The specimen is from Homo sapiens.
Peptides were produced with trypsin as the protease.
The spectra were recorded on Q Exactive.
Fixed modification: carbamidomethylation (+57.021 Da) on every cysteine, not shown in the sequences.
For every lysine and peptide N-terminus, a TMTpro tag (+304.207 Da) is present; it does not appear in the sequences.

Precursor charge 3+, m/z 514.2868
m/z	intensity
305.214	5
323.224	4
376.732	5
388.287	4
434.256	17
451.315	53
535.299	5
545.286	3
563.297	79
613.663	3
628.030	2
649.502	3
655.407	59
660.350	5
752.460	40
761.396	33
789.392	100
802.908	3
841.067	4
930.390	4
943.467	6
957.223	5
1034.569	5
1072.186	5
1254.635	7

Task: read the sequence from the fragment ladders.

The precursor is at m/z 514.2868, its charge is 3+, and its neutral mass is 1539.839 Da.

y series | from C-terminus | start H2O + H+ (19.018):
y1 451.315: +432.297 = K(+304.21)
y3 655.407: +204.092 = possibly F + G (order not shown)
y4 752.460: +97.053 = P
From the final y ion to the whole peptide (MH+): 788.39 = a gap, left open

Reading the b ions from the N-terminus, with a proton (1.007) as the start:
b1 434.256: +433.249 = E with the terminal +304.21
b2 563.297: +129.041 = E
b3 660.350: +97.053 = P
b4 789.392: +129.042 = E
b6 943.467: +154.075 = possibly G + P (order not shown)
Subtract the last b ion from the whole peptide (MH+, less water): 579.37 = possibly F + K(+304.21) (order not shown)

Between the cleavages of b 943.467 and y 655.407, by the precursor mass: 57.02 = G
Between the cleavages of b 943.467 and y 451.315, by the precursor mass: 147.07 = F

Sequence matched: EEPEPGFK (theoretical mass 1539.843 Da).

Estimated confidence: 99%
Peak annotations:
305.21  intact tag
376.73  y4(2+)
434.26  b1
451.32  y1
535.30  a2
545.29  b2-18
563.30  b2
655.41  y3
660.35  b3
752.46  y4
761.40  a4
789.39  b4
943.47  b6